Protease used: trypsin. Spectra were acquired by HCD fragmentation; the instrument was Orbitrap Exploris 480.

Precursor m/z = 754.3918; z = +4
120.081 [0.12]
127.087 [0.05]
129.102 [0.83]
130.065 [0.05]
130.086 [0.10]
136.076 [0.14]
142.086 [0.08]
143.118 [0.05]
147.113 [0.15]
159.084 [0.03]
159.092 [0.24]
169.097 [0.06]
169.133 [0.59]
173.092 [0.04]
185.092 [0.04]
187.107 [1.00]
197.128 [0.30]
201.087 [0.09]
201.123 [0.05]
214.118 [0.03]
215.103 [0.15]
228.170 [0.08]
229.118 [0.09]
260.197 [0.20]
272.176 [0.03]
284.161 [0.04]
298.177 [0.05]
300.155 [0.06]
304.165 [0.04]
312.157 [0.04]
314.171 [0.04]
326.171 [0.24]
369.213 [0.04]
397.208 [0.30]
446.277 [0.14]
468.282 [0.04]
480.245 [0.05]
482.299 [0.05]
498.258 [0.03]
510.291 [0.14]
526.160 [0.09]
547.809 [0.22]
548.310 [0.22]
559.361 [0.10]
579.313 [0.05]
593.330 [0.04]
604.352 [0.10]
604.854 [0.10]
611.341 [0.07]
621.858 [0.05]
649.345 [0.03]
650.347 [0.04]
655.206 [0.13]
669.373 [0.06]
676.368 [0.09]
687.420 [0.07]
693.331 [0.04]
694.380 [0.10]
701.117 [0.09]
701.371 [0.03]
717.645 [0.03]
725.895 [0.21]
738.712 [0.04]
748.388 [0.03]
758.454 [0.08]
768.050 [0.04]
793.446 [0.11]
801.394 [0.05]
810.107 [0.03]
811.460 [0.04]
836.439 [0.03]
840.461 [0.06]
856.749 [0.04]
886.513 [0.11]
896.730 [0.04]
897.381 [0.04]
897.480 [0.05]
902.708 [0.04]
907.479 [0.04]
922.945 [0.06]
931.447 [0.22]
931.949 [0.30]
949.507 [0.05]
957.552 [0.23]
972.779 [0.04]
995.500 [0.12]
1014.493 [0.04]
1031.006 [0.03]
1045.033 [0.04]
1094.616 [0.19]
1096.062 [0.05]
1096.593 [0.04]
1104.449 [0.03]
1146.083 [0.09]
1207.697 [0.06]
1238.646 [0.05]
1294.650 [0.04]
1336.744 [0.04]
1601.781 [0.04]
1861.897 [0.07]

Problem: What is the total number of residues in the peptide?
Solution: Peptide length = 26 residues.

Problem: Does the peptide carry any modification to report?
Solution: Yes - trioxidation on C14.

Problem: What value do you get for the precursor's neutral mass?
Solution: First m/z − 1.00728, then × 4: 3013.538 Da.

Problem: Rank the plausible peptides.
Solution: DVPVEALTTVKPYC[Trioxidation]NEIHAQAQLWLK
Estimated confidence: 90%
Other candidates: none in contention

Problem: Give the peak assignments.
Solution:
y1 +K	147.113
y2 +L	260.197
y3 +W	446.277
y4 +L	559.361
y5 +Q	687.420
y6 +A	758.454
y7 +Q	886.513
y8 +A	957.552
y9 +H	1094.616
y9++	547.809
y10 +I	1207.697
y10++	604.352
y11 +E	1336.744
y12++ +N	725.895
y13 +C[Trioxidation]	1601.781
y13++	801.394
y15 +PY	1861.897
y15++	931.447
y16++ +K	995.500
y17++ +V	1045.033
y19++ +TT	1146.083
b2 +DV	215.103
b3 +P	312.157
y1-H2O	129.102
y1-NH3	130.086
y15-NH3++	922.945
a2	187.107
a3	284.161
VP-CO internal	169.133
EA-CO internal	173.092
VP internal	197.128
EA internal	201.087
TV internal	201.123
VK internal	228.170
VE internal	229.118
VEA internal	300.155
EAL internal	314.171
PVE internal	326.171
PVEA internal	397.208
PVEAL internal	510.291
PYC[Trioxidation]N internal	526.160
PVEALT internal	611.341
PYC[Trioxidation]NE internal	655.206
imm Y	136.076
imm W	159.092
y9++ iso1	548.310
y10++ iso1	604.854
y15++ iso1	931.949

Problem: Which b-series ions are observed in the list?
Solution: b2 and b3.

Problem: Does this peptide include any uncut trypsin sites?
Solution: None.

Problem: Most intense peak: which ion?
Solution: m/z 187.107 = a2; the first 2 residues (DV), charge 1+, minus CO.

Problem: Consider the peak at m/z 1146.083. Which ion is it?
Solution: What appears at m/z 1146.083 is y19++, namely the last 19 residues (TTVKPYCNEIHAQAQLWLK), charge 2+.